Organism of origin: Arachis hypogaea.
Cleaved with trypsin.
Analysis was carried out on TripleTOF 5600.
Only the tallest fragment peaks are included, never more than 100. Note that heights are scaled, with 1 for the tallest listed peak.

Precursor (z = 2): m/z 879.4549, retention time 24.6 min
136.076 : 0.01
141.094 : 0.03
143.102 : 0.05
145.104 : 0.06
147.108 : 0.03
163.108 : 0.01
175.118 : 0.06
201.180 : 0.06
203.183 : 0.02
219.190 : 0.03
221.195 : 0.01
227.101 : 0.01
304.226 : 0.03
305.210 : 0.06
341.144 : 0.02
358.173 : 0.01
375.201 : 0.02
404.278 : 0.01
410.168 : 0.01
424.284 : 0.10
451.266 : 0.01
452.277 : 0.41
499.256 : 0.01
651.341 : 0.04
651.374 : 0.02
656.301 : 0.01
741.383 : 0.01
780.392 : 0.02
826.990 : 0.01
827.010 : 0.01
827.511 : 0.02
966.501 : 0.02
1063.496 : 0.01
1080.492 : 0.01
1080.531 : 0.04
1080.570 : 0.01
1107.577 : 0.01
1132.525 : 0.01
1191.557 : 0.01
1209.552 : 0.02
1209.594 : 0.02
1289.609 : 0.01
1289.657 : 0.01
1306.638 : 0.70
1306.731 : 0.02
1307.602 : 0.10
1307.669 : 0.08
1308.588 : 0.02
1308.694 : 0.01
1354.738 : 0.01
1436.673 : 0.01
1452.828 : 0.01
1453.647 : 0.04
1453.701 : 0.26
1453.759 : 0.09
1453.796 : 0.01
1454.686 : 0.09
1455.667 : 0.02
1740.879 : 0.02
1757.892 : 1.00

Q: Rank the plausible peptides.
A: {"[iTRAQ8plex]-FPENSVELYAER": "99%"}

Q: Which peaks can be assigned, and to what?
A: {"Imm-Y": 136.08, "y1": 175.12, "y3-NH3": 358.17, "y3": 375.20, "a1": 424.28, "b1": 452.28, "y5": 651.34, "y6": 780.39, "y8": 966.50, "y9-NH3": 1063.50, "y9": 1080.53, "b7": 1107.58, "y10-H2O": 1191.56, "y10": 1209.59, "y11-NH3": 1289.61, "y11": 1306.64}

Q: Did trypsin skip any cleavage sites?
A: There are none.